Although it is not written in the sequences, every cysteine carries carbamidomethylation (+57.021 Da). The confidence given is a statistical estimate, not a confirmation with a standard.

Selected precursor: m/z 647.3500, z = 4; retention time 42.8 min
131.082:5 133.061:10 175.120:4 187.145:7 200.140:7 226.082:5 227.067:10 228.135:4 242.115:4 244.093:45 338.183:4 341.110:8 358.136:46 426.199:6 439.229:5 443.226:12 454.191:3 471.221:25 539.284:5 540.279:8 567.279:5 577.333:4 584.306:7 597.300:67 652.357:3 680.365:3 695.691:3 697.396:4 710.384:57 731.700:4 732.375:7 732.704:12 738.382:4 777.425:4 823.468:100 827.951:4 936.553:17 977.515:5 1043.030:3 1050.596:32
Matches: {"SYLSKNILAFRDQNILLGTTYR": "90%"}
Elemental formula: C117H188N32O34
Calculated mass: 2585.3966 Da
Error: -9.9 ppm
Intensity explained: 74%
Protein match: DNA-dependent protein kinase catalytic subunit (PRKDC, P78527)
Location: 3314-3335
Protein's organism: Homo sapiens
Interpreted peaks:
  175.120 y(1)+
  200.140 int(NI-CO)
  228.135 int(NI)
  244.093 int(DQ)
  338.183 y(2)+
  358.136 int(DQN)
  439.229 y(3)+
  471.221 int(DQNI)
  540.279 y(4)+
  597.300 y(5)+
  710.384 y(6)+
  823.468 y(7)+
  936.553 y(8)+
  1050.596 y(9)+

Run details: This sample is of Homo sapiens origin. Fragmentation used: HCD.